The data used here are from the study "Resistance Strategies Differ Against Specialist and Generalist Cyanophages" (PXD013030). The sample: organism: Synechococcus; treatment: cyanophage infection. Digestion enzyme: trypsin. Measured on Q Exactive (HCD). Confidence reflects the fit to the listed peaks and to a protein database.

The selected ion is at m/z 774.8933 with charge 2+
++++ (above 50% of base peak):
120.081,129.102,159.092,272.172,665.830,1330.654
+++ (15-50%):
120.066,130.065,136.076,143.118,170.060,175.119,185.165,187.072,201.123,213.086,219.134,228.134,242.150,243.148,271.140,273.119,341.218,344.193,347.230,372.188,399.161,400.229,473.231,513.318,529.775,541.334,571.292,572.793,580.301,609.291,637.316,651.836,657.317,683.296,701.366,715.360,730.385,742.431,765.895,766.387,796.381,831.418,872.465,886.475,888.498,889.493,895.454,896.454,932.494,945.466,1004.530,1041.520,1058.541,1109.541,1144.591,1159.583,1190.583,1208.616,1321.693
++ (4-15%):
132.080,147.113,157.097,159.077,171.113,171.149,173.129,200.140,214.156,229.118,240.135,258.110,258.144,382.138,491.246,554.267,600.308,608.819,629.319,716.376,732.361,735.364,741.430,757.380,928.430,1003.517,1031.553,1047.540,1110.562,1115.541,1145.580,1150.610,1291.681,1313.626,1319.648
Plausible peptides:
1. WPDPVHVNITGGGVT (prob. 99%)
Modified residues: none | Formula: C70H105N19O21 | Theoretical neutral mass: 1547.7732 Da | Error: -0.8 ppm | Share of listed intensity explained: 35% | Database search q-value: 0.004 | Specificity: one end was not made by the enzyme | Order not fixed by the main ion series: W1-D3, P4-H6
Fragment matches: y1 (120.07), imm W (159.09), y2-H2O (201.12), y2 (219.13), y3-H2O (258.14), int(GGGV) (271.14), int(TGGG) (273.12), y5-H2O (372.19), b3 (399.16), b8++ (473.23), y6 (491.25), b9++ (529.78), b10-H2O++ (571.29), b10++ (580.30), b11++ (608.82), b12++ (637.32), b13-NH3++ (657.32), b13++ (665.83), b14++ (715.36), b6 (732.36), precursor-H2O++ (765.90), precursor-NH3++ (766.39), b7 (831.42), b8-NH3 (928.43), b8 (945.47), b9-NH3 (1041.52), b9 (1058.54), y12 (1150.61), b10 (1159.58), b13-NH3 (1313.63), b13 (1330.65)